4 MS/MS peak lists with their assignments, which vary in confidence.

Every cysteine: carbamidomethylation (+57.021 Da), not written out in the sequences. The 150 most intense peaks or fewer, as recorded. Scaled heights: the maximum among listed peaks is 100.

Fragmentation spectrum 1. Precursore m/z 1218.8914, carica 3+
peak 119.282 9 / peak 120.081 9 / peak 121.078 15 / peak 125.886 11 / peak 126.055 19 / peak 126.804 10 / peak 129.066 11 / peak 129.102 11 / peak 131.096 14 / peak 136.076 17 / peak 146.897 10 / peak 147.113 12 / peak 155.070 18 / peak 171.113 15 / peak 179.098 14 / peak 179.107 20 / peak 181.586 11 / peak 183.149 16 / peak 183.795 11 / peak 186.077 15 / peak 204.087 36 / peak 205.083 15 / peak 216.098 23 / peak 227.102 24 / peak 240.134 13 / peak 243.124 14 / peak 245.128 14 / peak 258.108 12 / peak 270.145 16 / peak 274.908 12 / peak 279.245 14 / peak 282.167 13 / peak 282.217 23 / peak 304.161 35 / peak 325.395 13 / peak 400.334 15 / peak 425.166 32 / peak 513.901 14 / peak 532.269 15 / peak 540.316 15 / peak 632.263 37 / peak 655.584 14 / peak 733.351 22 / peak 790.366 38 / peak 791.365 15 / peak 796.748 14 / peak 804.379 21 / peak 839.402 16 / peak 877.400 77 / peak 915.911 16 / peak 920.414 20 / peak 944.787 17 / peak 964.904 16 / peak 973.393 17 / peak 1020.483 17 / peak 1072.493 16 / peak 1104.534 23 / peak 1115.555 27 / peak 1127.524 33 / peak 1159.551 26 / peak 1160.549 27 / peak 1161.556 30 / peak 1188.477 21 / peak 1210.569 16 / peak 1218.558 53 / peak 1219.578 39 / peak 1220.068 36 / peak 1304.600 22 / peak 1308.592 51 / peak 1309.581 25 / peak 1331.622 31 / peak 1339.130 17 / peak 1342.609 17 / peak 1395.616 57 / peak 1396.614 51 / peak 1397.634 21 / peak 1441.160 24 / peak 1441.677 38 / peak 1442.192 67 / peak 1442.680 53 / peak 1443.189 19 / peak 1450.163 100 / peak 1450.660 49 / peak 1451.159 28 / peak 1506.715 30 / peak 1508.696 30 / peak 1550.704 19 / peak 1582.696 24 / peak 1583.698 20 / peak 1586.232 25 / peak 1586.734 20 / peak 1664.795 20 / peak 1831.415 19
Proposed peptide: unidentified
Measured neutral mass: 3653.652 Da

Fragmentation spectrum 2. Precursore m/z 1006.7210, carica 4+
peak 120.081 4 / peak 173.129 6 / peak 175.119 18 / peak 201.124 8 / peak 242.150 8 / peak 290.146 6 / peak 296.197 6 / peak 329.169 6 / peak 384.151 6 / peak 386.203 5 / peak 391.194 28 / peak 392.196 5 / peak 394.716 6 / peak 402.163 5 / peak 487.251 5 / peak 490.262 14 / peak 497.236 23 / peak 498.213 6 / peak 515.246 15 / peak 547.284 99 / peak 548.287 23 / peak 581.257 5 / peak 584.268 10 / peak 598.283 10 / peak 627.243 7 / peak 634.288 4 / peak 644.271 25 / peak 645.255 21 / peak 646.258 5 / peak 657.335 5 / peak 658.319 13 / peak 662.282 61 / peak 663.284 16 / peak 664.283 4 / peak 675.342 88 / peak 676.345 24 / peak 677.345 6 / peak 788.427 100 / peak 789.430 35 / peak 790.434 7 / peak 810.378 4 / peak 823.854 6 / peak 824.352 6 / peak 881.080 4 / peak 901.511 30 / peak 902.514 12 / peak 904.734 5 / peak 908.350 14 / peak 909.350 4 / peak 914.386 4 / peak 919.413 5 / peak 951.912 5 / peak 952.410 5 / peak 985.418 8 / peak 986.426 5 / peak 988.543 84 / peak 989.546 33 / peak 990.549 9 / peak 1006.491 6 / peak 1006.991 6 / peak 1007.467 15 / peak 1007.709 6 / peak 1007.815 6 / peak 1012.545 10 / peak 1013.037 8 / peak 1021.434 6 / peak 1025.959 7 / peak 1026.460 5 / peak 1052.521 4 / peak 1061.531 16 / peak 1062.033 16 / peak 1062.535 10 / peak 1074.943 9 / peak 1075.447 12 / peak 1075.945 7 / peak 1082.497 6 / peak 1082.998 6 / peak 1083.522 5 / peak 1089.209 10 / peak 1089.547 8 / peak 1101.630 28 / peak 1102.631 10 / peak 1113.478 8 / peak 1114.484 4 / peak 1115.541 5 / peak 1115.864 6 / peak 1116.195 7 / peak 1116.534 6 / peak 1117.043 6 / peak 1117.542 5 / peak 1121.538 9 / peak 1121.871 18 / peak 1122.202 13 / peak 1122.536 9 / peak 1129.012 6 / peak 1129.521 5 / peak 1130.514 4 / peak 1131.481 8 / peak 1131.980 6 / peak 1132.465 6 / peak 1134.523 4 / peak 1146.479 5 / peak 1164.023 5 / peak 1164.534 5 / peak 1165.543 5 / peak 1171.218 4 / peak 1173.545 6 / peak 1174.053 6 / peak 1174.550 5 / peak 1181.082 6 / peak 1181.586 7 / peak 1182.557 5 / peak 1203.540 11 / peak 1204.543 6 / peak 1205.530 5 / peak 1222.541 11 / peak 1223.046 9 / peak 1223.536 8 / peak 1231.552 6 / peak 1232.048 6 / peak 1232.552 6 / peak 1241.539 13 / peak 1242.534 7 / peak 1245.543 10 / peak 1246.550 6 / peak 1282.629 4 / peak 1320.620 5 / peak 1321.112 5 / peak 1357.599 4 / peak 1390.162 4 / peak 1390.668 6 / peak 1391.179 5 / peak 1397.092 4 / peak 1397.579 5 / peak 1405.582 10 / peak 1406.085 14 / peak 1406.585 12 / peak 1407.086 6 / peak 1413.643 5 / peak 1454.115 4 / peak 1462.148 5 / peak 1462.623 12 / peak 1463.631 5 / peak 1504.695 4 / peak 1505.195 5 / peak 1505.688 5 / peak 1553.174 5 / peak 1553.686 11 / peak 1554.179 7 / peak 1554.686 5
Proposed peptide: ESANLM(+15.99)PGSENVSENAQQPTRS(+79.97)PSSDLLSILQGVTDR
Reliability: 0.65
Other contenders: ESANLM(+15.99)PGSENVSENAQQPTRSPS(+79.97)SDLLSILQGVTDR, probability 0.15; ESANLM(+15.99)PGSENVSENAQQPTRSPSS(+79.97)DLLSILQGVTDR, probability 0.15
Measured neutral mass: 4022.855 Da
Marked peaks, taking the likeliest candidate: 175.119: y1 | 290.146: y2 | 391.194: y3 | 490.262: y4 | 547.284: y5 | 675.342: y6 | 788.427: y7 | 394.716: y7++ | 901.511: y8 | 988.543: y9 | 1101.630: y10 | 1061.531: y19++ | 1390.162: y25++ | 1121.538: y31+++ | 402.163: b4 | 515.246: b5 | 662.282: b6 | 1146.479: b11 | 1245.543: b12 | 1129.012: b21++ | 1405.582: b26++ | 657.335: y6-H2O | 658.319: y6-NH3 | 329.169: y6-H2O++ | 386.203: y7-NH3++ | 1012.545: y19-H3PO4++ | 1052.521: y19-H2O++ | 1181.082: y21-NH3++ | 384.151: b4-H2O | 497.236: b5-H2O | 598.283: b6-CH4SO | 644.271: b6-H2O | 645.255: b6-NH3 | 1553.174: b29-H2O++ | 487.251: a5 | 634.288: a6 | 173.129: internal-LS-CO | 201.124: internal-LS | 242.150: internal-LQ | 584.268: internal-PGSENV | 392.196: y3 isotope | 548.287: y5 isotope | 646.258: b6-NH3 isotope | 663.284: b6 isotope | 664.283: b6 2nd isotope | 676.345: y6 isotope | 677.345: y6 2nd isotope | 789.430: y7 isotope | 790.434: y7 2nd isotope | 902.514: y8 isotope | 989.546: y9 isotope | 990.549: y9 2nd isotope | 1013.037: y19-H3PO4++ isotope | 1062.033: y19++ isotope | 1062.535: y19++ 2nd isotope | 1102.631: y10 isotope | 1121.871: y31+++ isotope | 1122.202: y31+++ 2nd isotope | 1122.536: y31+++ 3rd isotope | 1129.521: b21++ isotope | 1181.586: y21-NH3++ isotope | 1246.550: b12 isotope | 1390.668: y25++ isotope | 1391.179: y25++ 2nd isotope | 1406.085: b26++ isotope | 1406.585: b26++ 2nd isotope | 1407.086: b26++ 3rd isotope | 1553.686: b29-H2O++ isotope | 1554.179: b29-H2O++ 2nd isotope | 1554.686: b29-H2O++ 3rd isotope

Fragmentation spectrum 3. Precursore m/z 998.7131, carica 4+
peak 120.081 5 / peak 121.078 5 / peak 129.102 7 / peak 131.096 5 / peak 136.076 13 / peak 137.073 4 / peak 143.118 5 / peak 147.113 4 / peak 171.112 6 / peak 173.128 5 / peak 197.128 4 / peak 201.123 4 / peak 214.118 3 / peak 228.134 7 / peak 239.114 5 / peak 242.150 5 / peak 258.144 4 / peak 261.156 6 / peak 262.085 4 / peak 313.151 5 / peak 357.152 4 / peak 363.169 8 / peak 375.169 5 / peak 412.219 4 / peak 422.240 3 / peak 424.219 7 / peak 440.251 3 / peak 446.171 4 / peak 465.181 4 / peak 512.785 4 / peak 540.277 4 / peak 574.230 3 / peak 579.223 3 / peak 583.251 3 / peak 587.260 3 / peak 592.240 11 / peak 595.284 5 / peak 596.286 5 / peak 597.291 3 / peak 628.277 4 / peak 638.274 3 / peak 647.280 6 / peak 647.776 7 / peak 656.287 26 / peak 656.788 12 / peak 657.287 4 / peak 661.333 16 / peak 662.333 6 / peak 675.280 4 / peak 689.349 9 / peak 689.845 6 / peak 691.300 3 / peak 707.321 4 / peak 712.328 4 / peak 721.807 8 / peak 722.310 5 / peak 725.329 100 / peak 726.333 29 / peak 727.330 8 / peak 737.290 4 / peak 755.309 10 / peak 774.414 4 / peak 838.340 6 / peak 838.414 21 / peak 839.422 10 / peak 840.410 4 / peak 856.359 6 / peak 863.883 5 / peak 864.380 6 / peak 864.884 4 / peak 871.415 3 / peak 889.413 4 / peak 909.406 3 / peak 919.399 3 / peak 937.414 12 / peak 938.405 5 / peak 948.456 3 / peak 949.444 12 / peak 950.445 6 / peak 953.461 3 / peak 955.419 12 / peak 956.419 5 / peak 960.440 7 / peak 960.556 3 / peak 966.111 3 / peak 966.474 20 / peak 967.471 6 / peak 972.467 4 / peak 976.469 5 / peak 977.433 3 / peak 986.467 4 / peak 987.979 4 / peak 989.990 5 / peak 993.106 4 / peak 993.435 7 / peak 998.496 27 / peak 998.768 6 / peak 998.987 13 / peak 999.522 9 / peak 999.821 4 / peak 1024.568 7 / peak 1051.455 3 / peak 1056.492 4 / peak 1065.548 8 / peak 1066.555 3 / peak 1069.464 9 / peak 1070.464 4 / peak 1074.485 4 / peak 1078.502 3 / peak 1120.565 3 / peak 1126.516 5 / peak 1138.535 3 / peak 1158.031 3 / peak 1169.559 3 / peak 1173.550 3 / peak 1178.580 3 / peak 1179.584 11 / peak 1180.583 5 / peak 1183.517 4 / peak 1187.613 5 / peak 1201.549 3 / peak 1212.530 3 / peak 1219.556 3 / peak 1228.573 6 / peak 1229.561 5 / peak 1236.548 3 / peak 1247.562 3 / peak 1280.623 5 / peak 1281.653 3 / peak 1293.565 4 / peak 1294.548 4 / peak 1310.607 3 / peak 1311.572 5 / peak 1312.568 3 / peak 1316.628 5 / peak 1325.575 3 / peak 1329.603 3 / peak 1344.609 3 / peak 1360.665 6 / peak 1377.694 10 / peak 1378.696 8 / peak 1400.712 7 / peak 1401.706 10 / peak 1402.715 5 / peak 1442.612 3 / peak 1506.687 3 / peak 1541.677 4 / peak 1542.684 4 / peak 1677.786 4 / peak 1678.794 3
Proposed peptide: M(+15.99)GGTTQYTVNNQMVNATLM(+15.99)NIADNPTNVQLPGM(+15.99)YNK
Reliability: 0.98
Share of listed intensity explained: 57%
Measured neutral mass: 3990.823 Da
Marked peaks: 147.113: y1 | 261.156: y2 | 424.219: y3 | 628.277: y5 | 725.329: y6 | 363.169: y6++ | 838.414: y7 | 966.474: y8 | 1065.548: y9 | 1179.584: y10 | 1280.623: y11 | 1377.694: y12 | 689.349: y12++ | 1677.786: y15 | 262.085: b3 | 592.240: b6 | 755.309: b7 | 856.359: b8 | 955.419: b9 | 1069.464: b10 | 1183.517: b11 | 1311.572: b12 | 1442.612: b13 | 1541.677: b14 | 129.102: y1-H2O | 661.333: y6-CH4SO | 774.414: y7-CH4SO | 949.444: y8-NH3 | 1360.665: y12-NH3 | 446.171: b5-H2O | 574.230: b6-H2O | 691.300: b7-CH4SO | 737.290: b7-H2O | 838.340: b8-H2O | 937.414: b9-H2O | 938.405: b9-NH3 | 1051.455: b10-H2O | 1247.562: b12-CH4SO | 1293.565: b12-H2O | 1294.548: b12-NH3 | 173.128: internal-TV-CO | 201.123: internal-TV | 214.118: internal-VN | 228.134: internal-NI | 242.150: internal-QL | 313.151: internal-NPT | 357.152: internal-NNQ | 375.169: internal-LM(+15.99)N | 412.219: internal-PTNV | 465.181: internal-PGM(+15.99)Y | 540.277: internal-PTNVQ | 579.223: internal-PGM(+15.99)YN | 136.076: Y immonium | 662.333: y6-CH4SO isotope | 689.845: y12++ isotope | 726.333: y6 isotope | 727.330: y6 2nd isotope | 839.422: y7 isotope | 950.445: y8-NH3 isotope | 956.419: b9 isotope | 967.471: y8 isotope | 1066.555: y9 isotope | 1070.464: b10 isotope | 1180.583: y10 isotope | 1312.568: b12 isotope | 1378.696: y12 isotope | 1542.684: b14 isotope | 1678.794: y15 isotope

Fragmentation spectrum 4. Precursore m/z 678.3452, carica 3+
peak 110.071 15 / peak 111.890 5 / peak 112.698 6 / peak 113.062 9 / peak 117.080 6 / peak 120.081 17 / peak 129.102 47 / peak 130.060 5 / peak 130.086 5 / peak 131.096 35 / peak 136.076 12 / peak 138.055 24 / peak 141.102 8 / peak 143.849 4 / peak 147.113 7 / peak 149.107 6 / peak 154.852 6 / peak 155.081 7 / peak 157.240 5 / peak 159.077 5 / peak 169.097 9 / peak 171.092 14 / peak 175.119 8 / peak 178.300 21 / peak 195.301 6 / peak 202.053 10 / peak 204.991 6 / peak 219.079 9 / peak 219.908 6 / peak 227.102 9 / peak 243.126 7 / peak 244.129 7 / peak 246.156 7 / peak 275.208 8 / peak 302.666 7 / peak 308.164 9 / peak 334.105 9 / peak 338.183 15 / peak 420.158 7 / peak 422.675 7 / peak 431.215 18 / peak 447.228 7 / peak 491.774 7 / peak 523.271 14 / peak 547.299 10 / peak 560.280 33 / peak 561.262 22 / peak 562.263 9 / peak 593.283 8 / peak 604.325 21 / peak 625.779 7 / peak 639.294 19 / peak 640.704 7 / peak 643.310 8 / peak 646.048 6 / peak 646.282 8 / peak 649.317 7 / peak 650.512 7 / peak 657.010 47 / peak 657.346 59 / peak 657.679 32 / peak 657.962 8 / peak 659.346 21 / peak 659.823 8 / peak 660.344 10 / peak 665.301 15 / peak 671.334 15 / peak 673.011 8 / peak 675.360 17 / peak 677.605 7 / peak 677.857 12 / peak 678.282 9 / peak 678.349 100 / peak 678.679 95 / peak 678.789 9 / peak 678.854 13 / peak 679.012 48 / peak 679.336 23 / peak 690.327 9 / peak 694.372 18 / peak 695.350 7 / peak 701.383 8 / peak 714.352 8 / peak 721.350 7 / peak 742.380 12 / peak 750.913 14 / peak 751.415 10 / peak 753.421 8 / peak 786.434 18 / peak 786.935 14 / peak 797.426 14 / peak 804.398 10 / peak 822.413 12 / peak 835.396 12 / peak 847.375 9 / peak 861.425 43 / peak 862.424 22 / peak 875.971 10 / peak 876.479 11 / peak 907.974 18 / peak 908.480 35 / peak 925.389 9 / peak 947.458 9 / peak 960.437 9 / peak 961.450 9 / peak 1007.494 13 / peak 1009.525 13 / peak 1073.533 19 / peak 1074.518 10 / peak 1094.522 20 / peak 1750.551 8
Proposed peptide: AM(+15.99)DQALKEGIVGEAGPM(+15.99)KR
Reliability: 0.99
Share of listed intensity explained: 50%
Measured neutral mass: 2032.014 Da
Marked peaks: 175.119: y1 | 547.299: y4 | 604.325: y5 | 302.666: y5++ | 675.360: y6 | 338.183: y6++ | 804.398: y7 | 861.425: y8 | 431.215: y8++ | 694.372: y13++ | 750.913: y14++ | 786.434: y15++ | 907.974: y17++ | 219.079: b2 | 334.105: b3 | 646.282: b6 | 960.437: b9 | 1073.533: b10 | 797.426: y8-CH4SO | 875.971: y17-CH4SO++ | 155.081: b2-CH4SO | 1009.525: b10-CH4SO | 657.010: p-CH4SO+++ | 678.349: p+++ | 657.346: p-CH4SO+++ isotope | 657.679: p-CH4SO+++ 2nd isotope | 678.679: p+++ isotope | 679.012: p+++ 2nd isotope | 679.336: p+++ 3rd isotope | 751.415: y14++ isotope | 786.935: y15++ isotope | 862.424: y8 isotope | 876.479: y17-CH4SO++ isotope | 908.480: y17++ isotope | 961.450: b9 isotope

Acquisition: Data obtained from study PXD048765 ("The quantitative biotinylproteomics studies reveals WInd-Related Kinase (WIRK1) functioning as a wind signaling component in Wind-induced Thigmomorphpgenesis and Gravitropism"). Sample species: Arabidopsis thaliana. Aerial tissue urea extraction, streptavidin enrichment of biotinylproteins, SDS-PAGE in-gel trypsin digestion, streptavidin enrichment of biotinylpeptides, C18 nanoLC, Orbitrap Fusion Lumos, HCD, data-dependent acquisition. Acquisition instrument: Orbitrap Fusion Lumos.